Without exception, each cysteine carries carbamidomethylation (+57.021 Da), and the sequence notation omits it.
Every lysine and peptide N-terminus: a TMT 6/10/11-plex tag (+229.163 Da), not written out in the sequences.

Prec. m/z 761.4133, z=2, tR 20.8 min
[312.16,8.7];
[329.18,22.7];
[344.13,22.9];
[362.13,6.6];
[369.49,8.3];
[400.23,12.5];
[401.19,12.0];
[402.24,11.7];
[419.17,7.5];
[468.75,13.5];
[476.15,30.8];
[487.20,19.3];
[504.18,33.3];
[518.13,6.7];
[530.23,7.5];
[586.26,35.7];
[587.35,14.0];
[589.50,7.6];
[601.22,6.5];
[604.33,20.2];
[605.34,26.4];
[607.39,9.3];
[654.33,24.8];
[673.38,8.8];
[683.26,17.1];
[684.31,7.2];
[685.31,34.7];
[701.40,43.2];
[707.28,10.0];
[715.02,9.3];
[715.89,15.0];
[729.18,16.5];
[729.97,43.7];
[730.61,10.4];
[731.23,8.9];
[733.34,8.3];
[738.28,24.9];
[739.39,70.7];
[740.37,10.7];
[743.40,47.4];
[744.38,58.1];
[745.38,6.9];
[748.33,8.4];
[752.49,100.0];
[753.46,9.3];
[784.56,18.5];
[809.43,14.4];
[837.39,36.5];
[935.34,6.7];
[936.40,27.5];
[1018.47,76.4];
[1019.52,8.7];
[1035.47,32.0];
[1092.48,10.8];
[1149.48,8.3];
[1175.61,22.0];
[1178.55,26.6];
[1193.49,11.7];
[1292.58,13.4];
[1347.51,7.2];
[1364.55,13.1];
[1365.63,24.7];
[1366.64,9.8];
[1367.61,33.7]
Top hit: NCPHVVVGTPGR
Confidence in the match: 0.99
Mods: only the fixed ones
Elemental formula: C62[13C]4H109N20[15N]O18S
Error: +2.3 ppm
Explained intensity: 48%
Cleavages seen: 10 of 11
Species: Homo sapiens
Neutral mass: 1520.812 Da
Fragment matches: y3 329.18, y5 487.20, y6 586.26, y7 685.31, y10 1018.47, y11 1178.55, b1 344.13, b2 504.18, b3 601.22, b4 738.28, b5 837.39, b6 936.40, b6(2+) 468.75, b7 1035.47, b7(2+) 518.13, b8 1092.48, b9 1193.49, b11 1347.51, y3-17 312.16, b9-18 1175.61, a2 476.15, a5 809.43, precursor-18(2+) 752.49, y6+i 587.35, y10+i 1019.52

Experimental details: This one is from Homo sapiens. Digestion enzyme: trypsin. Instrument: Orbitrap Fusion (fragmentation by CID). The fragment scans are low resolution (about ±0.5 m/z).